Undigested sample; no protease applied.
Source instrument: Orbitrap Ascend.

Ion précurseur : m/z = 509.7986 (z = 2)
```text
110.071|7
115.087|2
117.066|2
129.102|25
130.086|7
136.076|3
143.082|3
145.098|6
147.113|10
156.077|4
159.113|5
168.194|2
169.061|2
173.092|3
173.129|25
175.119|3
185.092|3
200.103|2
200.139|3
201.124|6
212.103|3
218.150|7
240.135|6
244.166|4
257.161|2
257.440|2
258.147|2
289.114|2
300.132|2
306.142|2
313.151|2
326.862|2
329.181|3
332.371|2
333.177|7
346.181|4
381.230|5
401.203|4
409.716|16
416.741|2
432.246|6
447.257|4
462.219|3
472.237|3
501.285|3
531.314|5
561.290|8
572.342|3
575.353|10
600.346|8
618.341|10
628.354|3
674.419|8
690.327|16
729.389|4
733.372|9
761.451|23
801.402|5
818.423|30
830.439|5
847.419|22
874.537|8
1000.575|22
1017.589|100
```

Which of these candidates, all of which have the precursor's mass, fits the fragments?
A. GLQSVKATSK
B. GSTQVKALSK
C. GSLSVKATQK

C, which is GSLSVKATQK. The b and y ions that match come to 1 for A, 2 for B and 9 for C.

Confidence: 99%
Matched peaks:
m/z 117.066: a2
m/z 129.102: y1-H2O
m/z 130.086: y1-NH3
m/z 147.113: y1
m/z 240.135: b3-H2O
m/z 257.161: y2-H2O
m/z 258.147: b3
m/z 381.230: y7²⁺
m/z 447.257: y4
m/z 501.285: p-NH3²⁺
m/z 572.342: b6
m/z 575.353: y5
m/z 674.419: y6
m/z 761.451: y7
m/z 874.537: y8
Likely interfering peptide: SIKEVDEAK, charge 2, m/z 509.78; its peaks: b2 201.124, y2 218.150, y4 462.219, y5 561.290, y6 690.327, b7 801.402, y7 818.423